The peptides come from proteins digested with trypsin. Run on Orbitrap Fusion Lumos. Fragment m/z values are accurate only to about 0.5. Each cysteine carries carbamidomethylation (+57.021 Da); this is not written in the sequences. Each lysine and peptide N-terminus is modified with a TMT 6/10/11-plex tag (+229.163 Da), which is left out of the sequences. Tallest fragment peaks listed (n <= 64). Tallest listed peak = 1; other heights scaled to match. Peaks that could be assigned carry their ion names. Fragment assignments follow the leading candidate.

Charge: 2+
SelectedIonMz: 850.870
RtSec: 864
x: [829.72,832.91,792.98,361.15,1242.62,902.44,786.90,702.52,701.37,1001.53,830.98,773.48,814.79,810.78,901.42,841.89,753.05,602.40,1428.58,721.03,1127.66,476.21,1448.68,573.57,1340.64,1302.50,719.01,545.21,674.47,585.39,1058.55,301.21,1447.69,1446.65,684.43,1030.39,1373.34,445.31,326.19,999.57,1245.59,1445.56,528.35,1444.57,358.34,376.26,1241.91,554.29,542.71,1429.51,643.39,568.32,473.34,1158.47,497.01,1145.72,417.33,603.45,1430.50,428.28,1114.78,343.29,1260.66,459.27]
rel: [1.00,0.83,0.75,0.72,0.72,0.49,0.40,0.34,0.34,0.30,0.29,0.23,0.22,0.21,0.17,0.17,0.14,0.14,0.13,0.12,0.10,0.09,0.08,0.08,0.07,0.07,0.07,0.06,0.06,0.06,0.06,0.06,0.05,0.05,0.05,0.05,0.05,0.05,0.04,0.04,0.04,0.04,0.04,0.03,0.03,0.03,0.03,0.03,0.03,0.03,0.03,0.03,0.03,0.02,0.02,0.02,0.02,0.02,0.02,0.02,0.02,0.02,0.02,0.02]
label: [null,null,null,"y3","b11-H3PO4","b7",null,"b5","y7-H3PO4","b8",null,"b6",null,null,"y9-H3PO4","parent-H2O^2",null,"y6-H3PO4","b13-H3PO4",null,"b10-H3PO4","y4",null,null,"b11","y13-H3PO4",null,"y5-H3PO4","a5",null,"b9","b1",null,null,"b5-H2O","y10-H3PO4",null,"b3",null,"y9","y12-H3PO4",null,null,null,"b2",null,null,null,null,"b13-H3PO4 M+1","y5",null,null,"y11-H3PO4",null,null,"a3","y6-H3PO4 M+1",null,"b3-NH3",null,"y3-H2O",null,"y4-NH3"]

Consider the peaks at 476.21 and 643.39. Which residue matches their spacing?
Taking the difference yields 167.18, in agreement with serine (S) with phosphorylation, residue mass 167.00.

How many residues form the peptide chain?
The peptide is 14 residues long.

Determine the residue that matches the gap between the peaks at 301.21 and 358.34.
Subtraction gives 57.13, which matches the residue mass of glycine (G) (57.02).

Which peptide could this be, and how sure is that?
* AGSQEAEVGS[+79.9663]DGER: almost certain

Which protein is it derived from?
F-box only protein 10 (FBXO10, Q9UK96), residues 333 to 346.